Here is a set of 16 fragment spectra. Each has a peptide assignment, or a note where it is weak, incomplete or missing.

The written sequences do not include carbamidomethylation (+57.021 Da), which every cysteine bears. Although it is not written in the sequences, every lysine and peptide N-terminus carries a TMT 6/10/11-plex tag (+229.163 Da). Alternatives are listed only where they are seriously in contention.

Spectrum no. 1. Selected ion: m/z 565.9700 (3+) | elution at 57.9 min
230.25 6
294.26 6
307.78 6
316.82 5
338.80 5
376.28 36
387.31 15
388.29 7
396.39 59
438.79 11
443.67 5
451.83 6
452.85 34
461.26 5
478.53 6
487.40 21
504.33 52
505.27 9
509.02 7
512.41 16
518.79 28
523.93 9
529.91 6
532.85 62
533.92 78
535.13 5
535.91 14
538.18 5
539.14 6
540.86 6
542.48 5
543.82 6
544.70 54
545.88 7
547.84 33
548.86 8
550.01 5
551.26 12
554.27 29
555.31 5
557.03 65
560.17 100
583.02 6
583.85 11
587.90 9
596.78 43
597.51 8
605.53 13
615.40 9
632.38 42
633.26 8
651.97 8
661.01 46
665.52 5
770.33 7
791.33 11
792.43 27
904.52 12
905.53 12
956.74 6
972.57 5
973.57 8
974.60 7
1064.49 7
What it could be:
* HHTADLCQQK (almost certain, 99%)
Calculated mass: 1694.8928 Da
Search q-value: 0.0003
Specificity: one end was not made by the enzyme
Order not fixed by the main ion series: H2-A4
Peaks accounted for: 376.28 = y1 | 632.38 = y3 | 316.82 = y3++ | 792.43 = y4 | 905.53 = y5 | 665.52 = y9++ | 338.80 = b4++ | 791.33 = b5 | 396.39 = b5++ | 904.52 = b6 | 452.85 = b6++ | 1064.49 = b7 | 532.85 = b7++ | 661.01 = b9++ | 487.40 = y2-NH3 | 615.40 = y3-NH3 | 387.31 = b5-H2O++ | 523.93 = b7-H2O++ | 651.97 = b9-H2O++ | 504.33 = y2 or b2 | 587.90 = b8-H2O++ or y8-H2O++ | 596.78 = y8++ or b8++ | 560.17 = precursor-H2O+++ | 633.26 = y3 13C

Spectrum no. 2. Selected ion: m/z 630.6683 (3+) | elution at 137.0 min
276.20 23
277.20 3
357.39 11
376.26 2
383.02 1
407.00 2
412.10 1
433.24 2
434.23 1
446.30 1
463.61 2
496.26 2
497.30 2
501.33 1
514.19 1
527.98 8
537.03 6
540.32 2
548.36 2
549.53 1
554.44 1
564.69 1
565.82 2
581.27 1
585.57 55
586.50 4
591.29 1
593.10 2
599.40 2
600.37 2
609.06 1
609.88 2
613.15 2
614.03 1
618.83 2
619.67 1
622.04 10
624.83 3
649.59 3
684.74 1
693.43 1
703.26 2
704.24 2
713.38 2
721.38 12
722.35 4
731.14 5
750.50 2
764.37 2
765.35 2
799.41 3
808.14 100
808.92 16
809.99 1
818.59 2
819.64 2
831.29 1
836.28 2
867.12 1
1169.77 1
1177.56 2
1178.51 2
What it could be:
* IRVDVLEN[Deamidated]QAMDTR (almost certain, 99%)
Calculated mass: 1888.9880 Da
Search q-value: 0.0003
Order not fixed by the main ion series: I1-D4, V5-E7, A10-D12, T13-R14
Peaks accounted for: 276.20 = y2 | 593.10 = y5 | 721.38 = y6 | 836.28 = y7 | 357.39 = b4++ | 527.98 = b7++ | 585.57 = b8++ | 649.59 = b9++ | 808.14 = b12++ | 704.24 = y6-NH3 | 624.83 = precursor-H2O+++ | 722.35 = y6 13C

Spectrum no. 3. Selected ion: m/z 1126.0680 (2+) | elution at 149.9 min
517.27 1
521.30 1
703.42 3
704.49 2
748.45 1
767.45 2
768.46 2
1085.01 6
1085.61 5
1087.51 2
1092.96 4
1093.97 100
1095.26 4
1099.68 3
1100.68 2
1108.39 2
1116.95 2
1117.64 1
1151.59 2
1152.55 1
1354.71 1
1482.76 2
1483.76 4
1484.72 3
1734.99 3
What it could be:
* YQVQSQENFEPFM[Oxidation]K isolated at M+2 (more likely than not, 65%)
Peaks accounted for: 767.45 = y4 | 521.30 = b2 | 748.45 = b4 | 1482.76 = b10 | 1483.76 = y10-H2O

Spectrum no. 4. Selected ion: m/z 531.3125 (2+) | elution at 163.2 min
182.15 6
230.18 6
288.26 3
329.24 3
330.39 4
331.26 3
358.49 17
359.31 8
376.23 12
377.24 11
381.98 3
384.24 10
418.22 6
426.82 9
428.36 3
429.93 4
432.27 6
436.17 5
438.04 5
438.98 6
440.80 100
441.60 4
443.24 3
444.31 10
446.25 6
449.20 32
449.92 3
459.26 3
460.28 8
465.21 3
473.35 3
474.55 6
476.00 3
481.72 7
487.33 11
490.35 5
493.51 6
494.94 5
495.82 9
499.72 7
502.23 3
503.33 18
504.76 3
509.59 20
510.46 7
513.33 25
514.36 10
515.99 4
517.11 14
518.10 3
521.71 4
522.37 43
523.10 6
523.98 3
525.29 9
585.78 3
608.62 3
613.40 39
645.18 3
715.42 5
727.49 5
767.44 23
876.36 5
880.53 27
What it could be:
* VVNAPGLY (almost certain, 98%)
Calculated mass: 1060.6120 Da
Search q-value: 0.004
Specificity: one end was not made by the enzyme
Order not fixed by the main ion series: N3-A4, P5-G6
Peaks accounted for: 182.15 = y1 | 449.20 = y4 | 329.24 = b1 | 428.36 = b2 | 613.40 = b4 | 767.44 = b6 | 880.53 = b7 | 525.29 = b3-NH3 | 522.37 = precursor-H2O++

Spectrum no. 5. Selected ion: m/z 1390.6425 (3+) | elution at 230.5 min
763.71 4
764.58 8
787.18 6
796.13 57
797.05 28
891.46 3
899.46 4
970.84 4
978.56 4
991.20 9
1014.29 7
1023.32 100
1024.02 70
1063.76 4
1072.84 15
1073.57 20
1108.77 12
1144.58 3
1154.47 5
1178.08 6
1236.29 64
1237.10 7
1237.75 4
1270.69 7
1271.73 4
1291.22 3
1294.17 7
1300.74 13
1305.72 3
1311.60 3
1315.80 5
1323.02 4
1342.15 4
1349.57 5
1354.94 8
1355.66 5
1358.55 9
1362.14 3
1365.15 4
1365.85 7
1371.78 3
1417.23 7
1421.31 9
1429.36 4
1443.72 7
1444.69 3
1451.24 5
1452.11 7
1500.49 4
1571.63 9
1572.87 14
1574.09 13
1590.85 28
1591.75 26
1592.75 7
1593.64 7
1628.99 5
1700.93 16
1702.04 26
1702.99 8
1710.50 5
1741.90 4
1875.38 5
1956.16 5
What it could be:
* LGLGIDEDEVTAEEPSAAVPDEIPPLEGDEDASRM[Oxidation]EE (highly likely, 90%)
Calculated mass: 4168.9208 Da
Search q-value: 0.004
Specificity: one end was not made by the enzyme
Order not fixed by the main ion series: L1-V10, A12-E13, P15-A17, P20-I23, P24-E27, G28-E37
Peaks accounted for: 1154.47 = y10 | 1590.85 = y14 | 796.13 = y14++ | 1023.32 = y18++ | 1072.84 = y19++ | 1270.69 = b10 | 1371.78 = b11 | 1571.63 = b13 | 1700.93 = b14 | 1956.16 = b17 | 1572.87 = y14-H2O | 1271.73 = b10 13C | 1591.75 = y14 13C

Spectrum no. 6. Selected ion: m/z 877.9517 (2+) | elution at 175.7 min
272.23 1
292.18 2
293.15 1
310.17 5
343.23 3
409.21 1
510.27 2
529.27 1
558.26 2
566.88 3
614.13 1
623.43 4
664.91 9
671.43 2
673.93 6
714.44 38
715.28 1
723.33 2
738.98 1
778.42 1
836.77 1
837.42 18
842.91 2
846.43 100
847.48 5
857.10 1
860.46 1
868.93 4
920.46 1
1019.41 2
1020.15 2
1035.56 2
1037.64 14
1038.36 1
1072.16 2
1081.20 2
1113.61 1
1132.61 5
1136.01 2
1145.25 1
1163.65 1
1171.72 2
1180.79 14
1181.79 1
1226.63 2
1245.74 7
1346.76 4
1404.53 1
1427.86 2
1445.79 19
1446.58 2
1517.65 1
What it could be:
* TTGSAENEILTVQY (highly likely, 90%)
Calculated mass: 1753.8937 Da
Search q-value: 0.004
Specificity: one end was not made by the enzyme
Order not fixed by the main ion series: T1-I9, Q13-Y14
Peaks accounted for: 310.17 = y2 | 409.21 = y3 | 510.27 = y4 | 623.43 = y5 | 1132.61 = b9 | 1245.74 = b10 | 1346.76 = b11 | 1445.79 = b12 | 292.18 = y2-H2O | 558.26 = b4-H2O | 868.93 = precursor-H2O++

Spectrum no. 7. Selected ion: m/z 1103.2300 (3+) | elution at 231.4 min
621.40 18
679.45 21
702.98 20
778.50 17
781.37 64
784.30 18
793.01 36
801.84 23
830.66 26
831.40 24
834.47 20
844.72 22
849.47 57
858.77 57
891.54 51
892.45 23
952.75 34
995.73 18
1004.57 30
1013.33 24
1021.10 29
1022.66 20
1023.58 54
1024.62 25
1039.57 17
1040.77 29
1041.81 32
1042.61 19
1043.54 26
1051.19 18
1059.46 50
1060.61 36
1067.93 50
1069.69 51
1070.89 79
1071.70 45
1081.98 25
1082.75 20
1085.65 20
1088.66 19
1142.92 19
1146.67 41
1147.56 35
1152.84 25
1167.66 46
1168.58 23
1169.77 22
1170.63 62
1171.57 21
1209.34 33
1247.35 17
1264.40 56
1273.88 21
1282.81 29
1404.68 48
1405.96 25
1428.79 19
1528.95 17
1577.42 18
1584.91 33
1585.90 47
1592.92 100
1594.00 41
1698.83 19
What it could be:
* SYWDLEFPHPTLPNVDYIGGLQCK (almost certain, 99%)
Calculated mass: 3306.6789 Da
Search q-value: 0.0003
Order not fixed by the main ion series: S1-D4, L5-E6, P10-T11, P13-V15, G20-K24
Peaks accounted for: 834.47 = y5 | 891.54 = y6 | 1004.57 = y7 | 1167.66 = y8 | 1282.81 = y9 | 1592.92 = y12 | 952.75 = y15++ | 1021.10 = y16++ | 1069.69 = y17++ | 1264.40 = y20++ | 781.37 = b4 | 1023.58 = b6 | 1170.63 = b7 | 1404.68 = b9 | 702.98 = b9++ | 801.84 = b11++ | 858.77 = b12++ | 1070.89 = b16++ | 1152.84 = b17++ | 1209.34 = b18++ | 1405.96 = y22-H2O++ | 849.47 = b12-H2O++ | 892.45 = y6 13C | 1024.62 = b6 13C | 1168.58 = y8 13C | 1171.57 = b7 13C | 1594.00 = y12 13C

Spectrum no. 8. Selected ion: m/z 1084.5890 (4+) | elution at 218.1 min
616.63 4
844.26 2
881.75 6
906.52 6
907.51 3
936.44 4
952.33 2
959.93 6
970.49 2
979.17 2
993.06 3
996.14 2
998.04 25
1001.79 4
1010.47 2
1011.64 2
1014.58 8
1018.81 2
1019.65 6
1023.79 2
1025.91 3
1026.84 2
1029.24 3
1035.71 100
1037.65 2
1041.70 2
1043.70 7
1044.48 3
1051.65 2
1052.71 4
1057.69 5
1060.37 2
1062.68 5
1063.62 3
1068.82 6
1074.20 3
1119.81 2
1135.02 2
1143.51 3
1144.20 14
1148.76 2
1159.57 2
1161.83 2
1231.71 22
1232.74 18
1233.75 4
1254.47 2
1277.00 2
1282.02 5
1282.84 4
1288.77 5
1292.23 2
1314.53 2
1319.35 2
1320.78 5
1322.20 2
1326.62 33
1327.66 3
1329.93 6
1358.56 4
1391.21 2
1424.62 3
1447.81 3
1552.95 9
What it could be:
* SVKVEKEEIPEESIEDIYANIPDLPSSYIPSR isolated at M+1 (more likely than not, 75%)
Peaks accounted for: 906.52 = y8 | 1019.65 = y9 | 1231.71 = y11 | 1001.79 = b5 | 998.04 = b20+++ | 1035.71 = b21+++ | 907.51 = y8 13C | 1232.74 = y11 13C

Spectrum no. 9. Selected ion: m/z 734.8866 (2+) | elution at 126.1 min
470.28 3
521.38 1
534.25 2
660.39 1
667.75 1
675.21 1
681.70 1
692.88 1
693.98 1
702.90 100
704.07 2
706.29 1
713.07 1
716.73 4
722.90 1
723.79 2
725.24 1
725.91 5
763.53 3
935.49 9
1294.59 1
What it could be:
* YQLEGDM[Oxidation]VLR (more likely than not, 70%)
Peaks accounted for: 534.25 = y4 | 763.53 = b4 | 935.49 = b6 | 1294.59 = b9 | 725.91 = precursor-H2O++

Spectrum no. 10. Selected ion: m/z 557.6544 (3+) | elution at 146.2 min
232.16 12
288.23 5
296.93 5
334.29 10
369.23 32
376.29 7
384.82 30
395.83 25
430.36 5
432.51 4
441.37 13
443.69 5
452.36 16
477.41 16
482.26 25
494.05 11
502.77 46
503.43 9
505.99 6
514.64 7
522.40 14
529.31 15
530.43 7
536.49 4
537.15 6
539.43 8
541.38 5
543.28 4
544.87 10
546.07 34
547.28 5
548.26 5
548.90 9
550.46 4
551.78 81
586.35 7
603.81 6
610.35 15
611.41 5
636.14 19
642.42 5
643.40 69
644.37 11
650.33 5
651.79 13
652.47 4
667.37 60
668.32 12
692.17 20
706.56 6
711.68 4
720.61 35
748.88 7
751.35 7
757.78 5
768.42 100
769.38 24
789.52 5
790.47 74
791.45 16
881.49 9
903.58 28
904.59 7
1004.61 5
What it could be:
* VTVNFLTGQLHGR (almost certain, 99%)
Calculated mass: 1669.9467 Da
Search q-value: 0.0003
Specificity: one end was not made by the enzyme
Order not fixed by the main ion series: V1-T2
Peaks accounted for: 232.16 = y2 | 369.23 = y3 | 482.26 = y4 | 610.35 = y5 | 667.37 = y6 | 334.29 = y6++ | 768.42 = y7 | 384.82 = y7++ | 881.49 = y8 | 441.37 = y8++ | 430.36 = b2 | 529.31 = b3 | 643.40 = b4 | 790.47 = b5 | 395.83 = b5++ | 903.58 = b6 | 452.36 = b6++ | 1004.61 = b7 | 502.77 = b7++ | 651.79 = b10++ | 720.61 = b11++ | 748.88 = b12++ | 650.33 = y6-NH3 | 751.35 = y7-NH3 | 494.05 = b7-H2O++ | 522.40 = b8-H2O++ | 586.35 = b9-H2O++ | 551.78 = precursor-H2O+++ | 611.41 = y5 13C | 644.37 = b4 13C | 668.32 = y6 13C | 769.38 = y7 13C | 791.45 = b5 13C | 904.59 = b6 13C

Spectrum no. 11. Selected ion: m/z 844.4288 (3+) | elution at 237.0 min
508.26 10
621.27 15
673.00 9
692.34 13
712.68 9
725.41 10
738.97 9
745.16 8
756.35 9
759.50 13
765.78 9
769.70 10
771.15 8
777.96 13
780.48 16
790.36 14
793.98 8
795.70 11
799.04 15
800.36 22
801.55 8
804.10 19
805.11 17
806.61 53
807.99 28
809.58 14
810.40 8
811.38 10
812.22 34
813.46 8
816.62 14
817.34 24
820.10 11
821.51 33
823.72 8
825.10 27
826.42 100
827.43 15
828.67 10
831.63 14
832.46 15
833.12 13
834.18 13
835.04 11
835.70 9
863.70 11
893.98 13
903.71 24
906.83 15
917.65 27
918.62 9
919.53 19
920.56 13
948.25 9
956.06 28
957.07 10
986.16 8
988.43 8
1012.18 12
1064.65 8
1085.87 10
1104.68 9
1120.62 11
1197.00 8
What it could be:
* QAATEFGWTLNYGGIALM[Oxidation]WR isolated at M+1 (highly likely, 85%)
Calculated mass: 2529.2678 Da
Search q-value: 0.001
Order not fixed by the main ion series: Q1-G7, T9-Y12, M18-R20
Peaks accounted for: 508.26 = y3 | 621.27 = y4 | 692.34 = y5 | 919.53 = y8 | 799.04 = y13++ | 1120.62 = b8 | 806.61 = b12++ | 863.70 = b14++ | 1012.18 = b17++ | 1064.65 = y9-H2O | 920.56 = y8 13C

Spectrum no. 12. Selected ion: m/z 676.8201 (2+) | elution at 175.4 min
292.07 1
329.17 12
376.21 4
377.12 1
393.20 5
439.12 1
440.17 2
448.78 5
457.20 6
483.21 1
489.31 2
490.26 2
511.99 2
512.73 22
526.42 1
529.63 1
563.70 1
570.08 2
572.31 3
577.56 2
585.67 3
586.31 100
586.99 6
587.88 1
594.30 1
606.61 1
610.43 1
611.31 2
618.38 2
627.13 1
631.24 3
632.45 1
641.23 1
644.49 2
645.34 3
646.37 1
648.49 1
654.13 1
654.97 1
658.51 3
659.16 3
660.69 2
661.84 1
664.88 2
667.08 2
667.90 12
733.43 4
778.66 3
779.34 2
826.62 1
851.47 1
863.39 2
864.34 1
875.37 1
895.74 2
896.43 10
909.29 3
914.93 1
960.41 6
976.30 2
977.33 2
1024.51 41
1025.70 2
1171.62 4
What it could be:
* YPQDYQFY (almost certain, 99%)
Calculated mass: 1351.6288 Da
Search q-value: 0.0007
Specificity: one end was not made by the enzyme
Order not fixed by the main ion series: none
Peaks accounted for: 329.17 = y2 | 457.20 = y3 | 863.39 = y6 | 960.41 = y7 | 393.20 = b1 | 618.38 = b3 | 733.43 = b4 | 896.43 = b5 | 1024.51 = b6 | 1171.62 = b7 | 667.90 = precursor-H2O++ | 864.34 = y6 13C | 1025.70 = b6 13C

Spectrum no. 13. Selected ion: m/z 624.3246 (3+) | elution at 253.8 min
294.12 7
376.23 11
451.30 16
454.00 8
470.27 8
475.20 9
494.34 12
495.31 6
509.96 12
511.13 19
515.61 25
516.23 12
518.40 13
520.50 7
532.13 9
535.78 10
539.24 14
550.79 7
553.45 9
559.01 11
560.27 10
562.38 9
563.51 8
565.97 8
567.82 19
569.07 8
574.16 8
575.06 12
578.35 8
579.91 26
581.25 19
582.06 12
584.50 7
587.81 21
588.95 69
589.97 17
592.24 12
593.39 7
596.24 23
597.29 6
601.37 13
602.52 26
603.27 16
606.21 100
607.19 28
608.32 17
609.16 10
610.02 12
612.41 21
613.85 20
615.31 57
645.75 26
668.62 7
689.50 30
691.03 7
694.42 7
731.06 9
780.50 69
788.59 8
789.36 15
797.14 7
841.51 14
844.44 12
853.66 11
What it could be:
* AETEAGLEFISTVQF (highly likely, 90%)
Calculated mass: 1869.9563 Da
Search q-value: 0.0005
Specificity: one end was not made by the enzyme
Order not fixed by the main ion series: A1-G6, T12-V13
Peaks accounted for: 294.12 = y2 | 494.34 = y4 | 581.25 = y5 | 694.42 = y6 | 841.51 = y7 | 788.59 = b6 | 451.30 = b7++ | 588.95 = b9++ | 645.75 = b10++ | 689.50 = b11++ | 789.36 = b13++ | 853.66 = b14++ | 376.23 = y3-NH3 | 780.50 = b13-H2O++

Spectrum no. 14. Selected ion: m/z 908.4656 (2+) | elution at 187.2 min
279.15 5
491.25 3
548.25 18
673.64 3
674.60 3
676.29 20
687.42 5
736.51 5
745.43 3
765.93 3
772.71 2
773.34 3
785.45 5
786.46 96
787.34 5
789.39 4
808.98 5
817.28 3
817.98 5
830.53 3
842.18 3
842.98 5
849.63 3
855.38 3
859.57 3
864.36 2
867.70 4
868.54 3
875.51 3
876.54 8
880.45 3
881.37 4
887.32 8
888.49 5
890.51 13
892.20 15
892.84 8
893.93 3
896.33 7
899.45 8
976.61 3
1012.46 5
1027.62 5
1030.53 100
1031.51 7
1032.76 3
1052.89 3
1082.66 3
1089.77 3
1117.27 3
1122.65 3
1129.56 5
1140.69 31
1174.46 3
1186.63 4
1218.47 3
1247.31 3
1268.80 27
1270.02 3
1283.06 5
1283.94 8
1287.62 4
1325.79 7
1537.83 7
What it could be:
* GLGTEVPGSLQGPDPY (almost certain, 99%)
Calculated mass: 1814.9253 Da
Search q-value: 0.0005
Specificity: one end was not made by the enzyme
Order not fixed by the main ion series: G1-E5, P7-G8, P13-D14, P15-Y16
Peaks accounted for: 279.15 = y2 | 491.25 = y4 | 548.25 = y5 | 676.29 = y6 | 789.39 = y7 | 876.54 = y8 | 1030.53 = y10 | 1129.56 = y11 | 687.42 = b5 | 786.46 = b6 | 1027.62 = b9 | 1140.69 = b10 | 1268.80 = b11 | 1325.79 = b12 | 1537.83 = b14 | 1012.46 = y10-H2O | 1122.65 = b10-H2O | 899.45 = precursor-H2O++ | 787.34 = b6 13C | 1031.51 = y10 13C

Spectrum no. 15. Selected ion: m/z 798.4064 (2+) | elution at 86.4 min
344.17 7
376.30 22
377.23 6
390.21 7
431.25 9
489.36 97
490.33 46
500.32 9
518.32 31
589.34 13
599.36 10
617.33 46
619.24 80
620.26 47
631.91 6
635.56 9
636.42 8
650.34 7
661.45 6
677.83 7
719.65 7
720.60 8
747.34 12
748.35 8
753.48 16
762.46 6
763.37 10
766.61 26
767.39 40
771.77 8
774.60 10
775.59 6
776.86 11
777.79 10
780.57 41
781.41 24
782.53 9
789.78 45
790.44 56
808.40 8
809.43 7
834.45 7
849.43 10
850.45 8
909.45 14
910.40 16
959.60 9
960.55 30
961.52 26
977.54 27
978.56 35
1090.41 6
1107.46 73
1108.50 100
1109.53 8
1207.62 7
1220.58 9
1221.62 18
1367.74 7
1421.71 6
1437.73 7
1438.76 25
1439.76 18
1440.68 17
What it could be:
* CNDQSTGDIK (almost certain, 99%)
Calculated mass: 1594.8027 Da
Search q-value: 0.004
Specificity: one end was not made by the enzyme
Order not fixed by the main ion series: N2-D3, G7-D8
Peaks accounted for: 376.30 = y1 | 489.36 = y2 | 661.45 = y4 | 762.46 = y5 | 849.43 = y6 | 977.54 = y7 | 390.21 = b1 | 619.24 = b3 | 747.34 = b4 | 834.45 = b5 | 1107.46 = b8 | 1220.58 = b9 | 959.60 = y7-H2O | 960.55 = y7-NH3 | 1090.41 = b8-NH3 | 789.78 = precursor-H2O++ | 377.23 = y1 13C

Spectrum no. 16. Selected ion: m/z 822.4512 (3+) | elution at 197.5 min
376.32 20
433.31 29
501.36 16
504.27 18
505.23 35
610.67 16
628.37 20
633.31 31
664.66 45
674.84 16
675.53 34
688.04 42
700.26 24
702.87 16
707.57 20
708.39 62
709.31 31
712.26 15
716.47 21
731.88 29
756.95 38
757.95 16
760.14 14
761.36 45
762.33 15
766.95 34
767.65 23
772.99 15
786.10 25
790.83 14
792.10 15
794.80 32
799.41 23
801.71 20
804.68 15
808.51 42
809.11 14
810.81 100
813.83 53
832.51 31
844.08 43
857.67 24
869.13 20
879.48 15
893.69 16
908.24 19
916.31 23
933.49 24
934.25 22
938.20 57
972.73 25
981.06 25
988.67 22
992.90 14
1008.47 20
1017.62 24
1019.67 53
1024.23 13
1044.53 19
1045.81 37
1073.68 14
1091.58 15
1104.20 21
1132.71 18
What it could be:
* SMFIPTLLNQGTTAQQEK (almost certain, 99%)
Calculated mass: 2464.3401 Da
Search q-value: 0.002
Specificity: one end was not made by the enzyme
Order not fixed by the main ion series: S1-I4, P5-L7, N9-Q10
Peaks accounted for: 376.32 = y1 | 505.23 = y2 | 633.31 = y3 | 761.36 = y4 | 832.51 = y5 | 933.49 = y6 | 1091.58 = y8 | 879.48 = y14++ | 708.39 = b4 | 1019.67 = b7 | 1132.71 = b8 | 688.04 = b10++ | 716.47 = b11++ | 766.95 = b12++ | 981.06 = b16++ | 1045.81 = b17++ | 808.51 = b13-H2O++ | 844.08 = b14-H2O++ | 709.31 = b4 13C | 762.33 = y4 13C

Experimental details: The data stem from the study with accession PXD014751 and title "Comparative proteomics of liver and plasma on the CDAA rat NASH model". organism=Rattus norvegicus. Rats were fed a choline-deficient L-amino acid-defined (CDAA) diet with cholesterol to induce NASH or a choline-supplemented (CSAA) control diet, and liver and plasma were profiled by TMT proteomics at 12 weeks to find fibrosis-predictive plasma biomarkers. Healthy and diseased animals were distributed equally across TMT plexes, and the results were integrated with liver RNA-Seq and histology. Sample details: strain: Han Wistar (RjHan:WI); time: 12 weeks on diet; diet: CDAA and CSAA animals mixed in one TMT plex. The protease used was trypsin. Note that the data were acquired on Orbitrap Fusion Lumos with CID fragmentation. MS2 resolution: low (0.5 m/z tolerance).